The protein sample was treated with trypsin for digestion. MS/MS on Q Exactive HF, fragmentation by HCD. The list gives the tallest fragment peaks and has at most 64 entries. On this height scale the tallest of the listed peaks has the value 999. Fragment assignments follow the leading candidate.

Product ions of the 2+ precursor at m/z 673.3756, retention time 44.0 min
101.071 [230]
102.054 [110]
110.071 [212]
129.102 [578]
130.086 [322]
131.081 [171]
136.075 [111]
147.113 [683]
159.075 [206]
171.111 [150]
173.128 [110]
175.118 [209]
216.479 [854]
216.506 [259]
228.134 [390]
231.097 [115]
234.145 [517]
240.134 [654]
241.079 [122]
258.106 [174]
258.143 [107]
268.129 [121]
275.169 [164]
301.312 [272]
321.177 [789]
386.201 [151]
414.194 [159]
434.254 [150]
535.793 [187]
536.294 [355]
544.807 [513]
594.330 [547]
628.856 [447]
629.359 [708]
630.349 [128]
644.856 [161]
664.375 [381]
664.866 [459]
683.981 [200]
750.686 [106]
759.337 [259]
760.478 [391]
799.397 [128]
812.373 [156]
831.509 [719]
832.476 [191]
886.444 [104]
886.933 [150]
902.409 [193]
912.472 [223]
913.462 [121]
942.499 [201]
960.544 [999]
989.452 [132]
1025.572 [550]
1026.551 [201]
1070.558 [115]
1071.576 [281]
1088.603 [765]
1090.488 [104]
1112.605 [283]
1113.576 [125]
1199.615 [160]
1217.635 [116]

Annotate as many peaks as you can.
960.54 (y9); 321.18 (y3); 1088.60 (y10); 831.51 (y8); 147.11 (y1); 240.13 (b3-H2O); 129.10 (y1-H2O); 1025.57 (b10); 594.33 (y11++); 234.15 (y2); 544.81 (y10++); 664.87 (p-NH3++); 760.48 (y7); 228.13 (int. VQ); 664.38 (p-H2O++); 536.29 (y10-NH3++); 130.09 (y1-NH3); 1112.61 (b11); 1071.58 (y10-NH3); 101.07 (immonium Q); 912.47 (b9); 159.08 (b2); 535.79 (y10-H2O++); 258.11 (int. QE); 131.08 (a2); 644.86 (y12++); 1199.62 (b12); 386.20 (b4); 434.25 (y4); 799.40 (b8); 102.05 (immonium E); 258.14 (b3)

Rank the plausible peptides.
GTVQEAGRLLSSK, secure

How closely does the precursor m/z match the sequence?
The m/z calculates to 673.3753, so the error is +0.4 ppm.

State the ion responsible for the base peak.
The signal at m/z 960.544 is annotated y9: the last 9 residues (EAGRLLSSK), charge 1+.

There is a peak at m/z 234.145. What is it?
The peak at m/z 234.145 belongs to y2, i.e. the last 2 residues (SK), charge 1+.